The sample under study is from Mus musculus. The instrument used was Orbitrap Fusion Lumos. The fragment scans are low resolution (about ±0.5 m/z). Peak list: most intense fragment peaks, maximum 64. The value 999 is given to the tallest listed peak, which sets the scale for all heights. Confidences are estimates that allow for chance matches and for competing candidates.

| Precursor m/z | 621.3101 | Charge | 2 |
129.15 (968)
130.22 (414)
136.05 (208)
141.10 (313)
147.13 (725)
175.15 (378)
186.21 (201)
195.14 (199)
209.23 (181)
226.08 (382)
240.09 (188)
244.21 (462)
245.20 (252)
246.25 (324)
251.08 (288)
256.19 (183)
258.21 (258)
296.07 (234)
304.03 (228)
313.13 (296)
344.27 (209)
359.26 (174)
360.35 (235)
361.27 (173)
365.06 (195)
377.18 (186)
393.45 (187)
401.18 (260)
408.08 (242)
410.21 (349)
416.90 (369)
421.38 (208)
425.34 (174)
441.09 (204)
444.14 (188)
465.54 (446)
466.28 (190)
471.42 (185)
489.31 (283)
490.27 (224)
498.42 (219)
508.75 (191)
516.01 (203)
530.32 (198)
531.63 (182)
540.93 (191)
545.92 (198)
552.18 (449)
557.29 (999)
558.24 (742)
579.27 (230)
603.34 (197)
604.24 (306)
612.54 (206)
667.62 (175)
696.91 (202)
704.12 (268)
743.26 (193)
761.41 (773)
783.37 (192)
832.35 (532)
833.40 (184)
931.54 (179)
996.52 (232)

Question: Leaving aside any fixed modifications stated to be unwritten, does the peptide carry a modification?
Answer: Yes. The peptide carries the following: ammonia loss on the N-terminus.

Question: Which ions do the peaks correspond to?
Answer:
147.13: y1
246.25: y2
360.35: y3
489.31: y4
761.41: y7
832.35: y8
416.90: y8^2
465.54: y9^2
508.75: y10^2
226.08: b2
313.13: b3
410.21: b4
996.52: b10
129.15: y1-H2O
296.07: b3-NH3
612.54: parent-H2O^2
833.40: y8 M+1

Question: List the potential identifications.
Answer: (-nh3)-QNSPAGSKENVK
Match probability: 99%
Competing matches: none in contention

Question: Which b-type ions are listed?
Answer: b2, b3, b4 and b10.

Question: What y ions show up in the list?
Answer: y1, y2, y3, y4, y7, y8, y9 and y10.

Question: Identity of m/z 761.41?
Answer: The signal at m/z 761.41 is annotated y7: the last 7 residues (GSKENVK), charge 1+.